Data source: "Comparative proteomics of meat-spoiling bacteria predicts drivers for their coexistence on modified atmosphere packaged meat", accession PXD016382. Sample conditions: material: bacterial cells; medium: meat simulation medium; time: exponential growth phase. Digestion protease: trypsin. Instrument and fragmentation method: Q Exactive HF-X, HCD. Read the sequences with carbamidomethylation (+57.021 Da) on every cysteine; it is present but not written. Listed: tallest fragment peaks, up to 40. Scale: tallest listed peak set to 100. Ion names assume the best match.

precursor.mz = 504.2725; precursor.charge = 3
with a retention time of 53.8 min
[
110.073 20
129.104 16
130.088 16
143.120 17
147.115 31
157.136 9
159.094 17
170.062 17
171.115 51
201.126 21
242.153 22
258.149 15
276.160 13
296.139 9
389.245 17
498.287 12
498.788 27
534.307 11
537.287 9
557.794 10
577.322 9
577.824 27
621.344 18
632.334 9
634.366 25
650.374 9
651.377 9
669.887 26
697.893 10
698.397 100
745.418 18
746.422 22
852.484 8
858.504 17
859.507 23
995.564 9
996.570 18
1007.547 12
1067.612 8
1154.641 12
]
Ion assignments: y5 621.344 | y9^2 557.794 | Imm-H 110.073 | Imm-W 159.094
Interpretation: WPLHDQLGFLER (prob. 60%)
Measured neutral mass: 1509.796 Da